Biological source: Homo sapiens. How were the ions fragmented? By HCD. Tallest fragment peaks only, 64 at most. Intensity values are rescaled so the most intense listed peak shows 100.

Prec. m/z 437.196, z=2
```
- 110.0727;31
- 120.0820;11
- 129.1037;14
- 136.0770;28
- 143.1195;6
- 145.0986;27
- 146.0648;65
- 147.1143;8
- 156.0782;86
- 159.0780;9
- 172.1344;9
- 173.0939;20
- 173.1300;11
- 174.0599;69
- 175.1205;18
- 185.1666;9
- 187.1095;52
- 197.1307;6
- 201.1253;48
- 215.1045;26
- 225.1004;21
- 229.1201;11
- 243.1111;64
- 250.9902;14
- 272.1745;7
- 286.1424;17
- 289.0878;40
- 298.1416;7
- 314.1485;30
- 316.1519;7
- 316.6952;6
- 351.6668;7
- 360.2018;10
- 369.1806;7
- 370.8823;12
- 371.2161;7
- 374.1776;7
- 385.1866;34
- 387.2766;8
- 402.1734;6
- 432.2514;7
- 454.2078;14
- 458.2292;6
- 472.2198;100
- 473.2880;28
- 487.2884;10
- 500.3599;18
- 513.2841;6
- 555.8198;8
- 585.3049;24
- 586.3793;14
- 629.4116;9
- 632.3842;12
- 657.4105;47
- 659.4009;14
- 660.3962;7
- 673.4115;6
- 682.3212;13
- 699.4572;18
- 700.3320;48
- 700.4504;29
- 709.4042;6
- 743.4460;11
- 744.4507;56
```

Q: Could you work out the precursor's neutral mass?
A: Take the m/z, subtract 1.00728, multiply what remains by 2, and you get 872.377 Da.

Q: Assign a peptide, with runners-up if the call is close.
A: [Acetyl]-MDLSAASH (99%)

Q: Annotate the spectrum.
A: y5 (472.2198) | y1 (156.0782) | b1 (174.0599) | a1 (146.0648) | y2 (243.1111) | y7 (700.3320) | internal LS (201.1253) | b2 (289.0878) | y4 (385.1866) | imm H (110.0727) | y3 (314.1485) | y6 (585.3049) | y2-H2O (225.1004) | y5-H2O (454.2078) | y7-H2O (682.3212) | internal DL (229.1201) | internal LS-CO (173.1300) | internal SA (159.0780) | internal DLS-H2O (298.1416) | internal DLS (316.1519) | a3 (374.1776) | b3 (402.1734)

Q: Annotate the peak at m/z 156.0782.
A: The peak at m/z 156.0782 is the ion y1, which here means the last residue (H), charge 1+.

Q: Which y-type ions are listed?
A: y1, y2, y3, y4, y5, y6 and y7.

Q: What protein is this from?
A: Aldo-keto reductase family 1 member D1 (AKR1D1, P51857), residues 1 to 8.